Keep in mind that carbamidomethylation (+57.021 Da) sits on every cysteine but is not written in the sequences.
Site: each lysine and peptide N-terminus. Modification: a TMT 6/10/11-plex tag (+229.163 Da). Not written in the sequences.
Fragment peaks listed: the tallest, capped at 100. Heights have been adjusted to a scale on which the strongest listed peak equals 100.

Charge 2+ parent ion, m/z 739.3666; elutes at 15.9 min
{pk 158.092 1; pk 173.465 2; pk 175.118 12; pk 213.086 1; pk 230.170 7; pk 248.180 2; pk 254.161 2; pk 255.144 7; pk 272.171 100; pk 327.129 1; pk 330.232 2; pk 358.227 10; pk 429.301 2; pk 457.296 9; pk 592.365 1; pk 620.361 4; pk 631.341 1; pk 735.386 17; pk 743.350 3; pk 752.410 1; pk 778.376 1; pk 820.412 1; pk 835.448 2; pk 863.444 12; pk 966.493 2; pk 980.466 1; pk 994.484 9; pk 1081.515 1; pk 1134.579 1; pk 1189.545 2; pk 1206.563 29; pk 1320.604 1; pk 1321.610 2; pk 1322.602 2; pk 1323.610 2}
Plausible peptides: {"QVYDQMPDPR": 0.99}
Modified residues: only the fixed ones
Precursor error: -3.2 ppm
Share of listed intensity explained: 92%
Protein: NADH-ubiquinone oxidoreductase-like protein (CTHT_0046020, G0S9I6)
Measured neutral mass: 1476.719 Da
Annotated peaks: [(175.12, "y1"), (272.17, "y2"), (743.35, "y6"), (358.23, "b1"), (457.30, "b2"), (620.36, "b3"), (735.39, "b4"), (863.44, "b5"), (994.48, "b6"), (1206.56, "b8"), (158.09, "y1-NH3"), (254.16, "y2-H2O"), (255.14, "y2-NH3"), (1189.55, "b8-NH3"), (330.23, "a1"), (429.30, "a2"), (592.37, "a3"), (835.45, "a5"), (966.49, "a6"), (213.09, "internal PD"), (230.17, "whole tag")]

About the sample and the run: The sample under study is from Thermochaetoides thermophila. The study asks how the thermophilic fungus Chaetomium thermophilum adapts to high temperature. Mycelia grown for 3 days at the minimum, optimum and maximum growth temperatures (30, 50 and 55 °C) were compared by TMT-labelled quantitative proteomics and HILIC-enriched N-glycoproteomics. Experimental condition: strain: CGMCC 3.17990; material: mycelium; medium: CCM medium; time: 3 days growth; temperature: 30, 50 and 55 °C mixed in one TMT set; fraction: 10. The proteins underwent trypsin digestion. Fragment spectra were generated by HCD and measured on Q Exactive Plus.